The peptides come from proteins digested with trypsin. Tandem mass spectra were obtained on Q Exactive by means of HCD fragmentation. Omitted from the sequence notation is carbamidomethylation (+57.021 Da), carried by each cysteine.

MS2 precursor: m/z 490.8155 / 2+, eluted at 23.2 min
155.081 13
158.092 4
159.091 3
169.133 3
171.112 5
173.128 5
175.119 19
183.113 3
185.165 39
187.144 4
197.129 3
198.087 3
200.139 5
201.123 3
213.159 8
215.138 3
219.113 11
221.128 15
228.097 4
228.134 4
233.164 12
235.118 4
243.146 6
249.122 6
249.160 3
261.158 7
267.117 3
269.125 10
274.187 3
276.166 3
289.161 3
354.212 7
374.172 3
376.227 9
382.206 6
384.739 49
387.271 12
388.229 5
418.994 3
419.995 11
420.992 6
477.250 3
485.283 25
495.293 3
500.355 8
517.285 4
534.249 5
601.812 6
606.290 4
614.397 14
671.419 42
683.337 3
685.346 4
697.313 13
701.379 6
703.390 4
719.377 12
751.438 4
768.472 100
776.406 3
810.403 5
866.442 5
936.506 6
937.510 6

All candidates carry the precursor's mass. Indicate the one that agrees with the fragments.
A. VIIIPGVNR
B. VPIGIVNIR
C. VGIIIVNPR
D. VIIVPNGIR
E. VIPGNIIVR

It's E: VIPGNIIVR.

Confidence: 99%
Interpreted peaks:
| m/z | ion |
|---|---|
| 155.081 | internal PG |
| 158.092 | y_1-NH3 |
| 175.119 | y_1 |
| 185.165 | a_2 |
| 200.139 | internal NI-CO |
| 213.159 | b_2 |
| 228.134 | internal NI |
| 269.125 | internal PGN |
| 274.187 | y_2 |
| 376.227 | y_7-NH3²⁺ |
| 382.206 | internal IPGN |
| 384.739 | y_7²⁺ |
| 387.271 | y_3 |
| 495.293 | internal PGNII |
| 500.355 | y_4 |
| 614.397 | y_5 |
| 671.419 | y_6 |
| 751.438 | y_7-NH3 |
| 768.472 | y_7 |